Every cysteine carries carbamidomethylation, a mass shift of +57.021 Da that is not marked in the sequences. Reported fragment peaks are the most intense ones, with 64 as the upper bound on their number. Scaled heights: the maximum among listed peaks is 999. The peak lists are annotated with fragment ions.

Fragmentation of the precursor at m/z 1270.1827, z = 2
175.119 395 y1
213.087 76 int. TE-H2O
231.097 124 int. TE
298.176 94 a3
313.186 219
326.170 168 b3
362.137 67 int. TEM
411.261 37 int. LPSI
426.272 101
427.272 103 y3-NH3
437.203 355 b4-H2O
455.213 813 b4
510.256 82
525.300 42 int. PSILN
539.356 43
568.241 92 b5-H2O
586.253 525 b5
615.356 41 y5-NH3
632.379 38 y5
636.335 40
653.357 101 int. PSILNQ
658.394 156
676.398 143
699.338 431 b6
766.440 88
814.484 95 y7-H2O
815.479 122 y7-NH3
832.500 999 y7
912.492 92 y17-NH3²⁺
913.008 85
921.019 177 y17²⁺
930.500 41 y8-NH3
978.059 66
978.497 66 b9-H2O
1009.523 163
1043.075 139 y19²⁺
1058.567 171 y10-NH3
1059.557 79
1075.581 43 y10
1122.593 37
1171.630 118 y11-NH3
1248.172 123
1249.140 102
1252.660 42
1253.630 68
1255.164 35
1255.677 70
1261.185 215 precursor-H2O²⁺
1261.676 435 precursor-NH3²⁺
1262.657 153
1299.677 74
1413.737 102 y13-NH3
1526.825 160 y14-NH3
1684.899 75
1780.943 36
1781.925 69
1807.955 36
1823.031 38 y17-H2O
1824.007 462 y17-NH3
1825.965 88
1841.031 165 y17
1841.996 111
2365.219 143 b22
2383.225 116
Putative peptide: (pyro)-QLTEMLPSILNQLGADSLTSLRR (0.90)
PTMs: cyclisation to pyroglutamate on the N-terminus
Formula: C109H187N31O36S
Intensity explained: 74%
Bond coverage: 8 of 22
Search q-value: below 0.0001
Protein match: Transcription factor BTF3 (BTF3, P20290)
Observed mass: 2538.351 Da

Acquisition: Taxonomy: Homo sapiens. Tryptic digests of meningeal cells; about 3 µg peptides on an Ultimate 3000 RSLCnano with in-house C18 column and 140 min gradient, coupled to a Q Exactive HF; data-dependent top-16 acquisition, positive mode, HCD. Conditions of this sample: material: primary meningeal cells; extract: tryptic digest, total proteome. Enzyme: trypsin. Analysis was carried out on Q Exactive HF.